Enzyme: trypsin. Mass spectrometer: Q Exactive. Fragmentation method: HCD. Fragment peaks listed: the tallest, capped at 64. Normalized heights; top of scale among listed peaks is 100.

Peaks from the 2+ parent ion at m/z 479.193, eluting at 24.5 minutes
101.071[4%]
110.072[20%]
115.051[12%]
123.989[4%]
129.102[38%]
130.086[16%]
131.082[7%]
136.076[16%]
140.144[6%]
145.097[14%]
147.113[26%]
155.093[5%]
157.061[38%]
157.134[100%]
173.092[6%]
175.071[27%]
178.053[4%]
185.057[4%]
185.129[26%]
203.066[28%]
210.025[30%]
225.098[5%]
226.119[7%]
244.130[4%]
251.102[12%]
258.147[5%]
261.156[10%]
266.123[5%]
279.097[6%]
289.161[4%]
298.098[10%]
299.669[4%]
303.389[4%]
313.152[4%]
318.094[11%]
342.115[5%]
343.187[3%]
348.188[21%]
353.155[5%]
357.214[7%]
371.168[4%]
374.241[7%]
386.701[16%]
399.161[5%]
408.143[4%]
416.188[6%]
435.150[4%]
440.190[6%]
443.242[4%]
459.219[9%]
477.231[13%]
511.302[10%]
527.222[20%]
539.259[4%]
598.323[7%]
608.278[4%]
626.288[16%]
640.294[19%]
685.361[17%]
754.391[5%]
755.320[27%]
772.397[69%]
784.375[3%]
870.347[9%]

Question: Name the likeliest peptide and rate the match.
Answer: {"SDDYESNK": "almost certain"}

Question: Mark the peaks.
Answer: 147.11 (y1 +K) | 261.16 (y2 +N) | 348.19 (y3 +S) | 477.23 (y4 +E) | 640.29 (y5 +Y) | 755.32 (y6 +D) | 870.35 (y7 +D) | 203.07 (b2 +SD) | 318.09 (b3 +D) | 129.10 (y1-18) | 130.09 (y1-17) | 244.13 (y2-17) | 459.22 (y4-18) | 185.06 (b2-18) | 175.07 (a2) | 408.14 (internal DYE) | 136.08 (immonium Y)
Another precursor seems to contribute: ALSSSHQVK (2+), giving 185.13 (b2) | 374.24 (y3) | 511.30 (y4) | 685.36 (y6) | 772.40 (y7)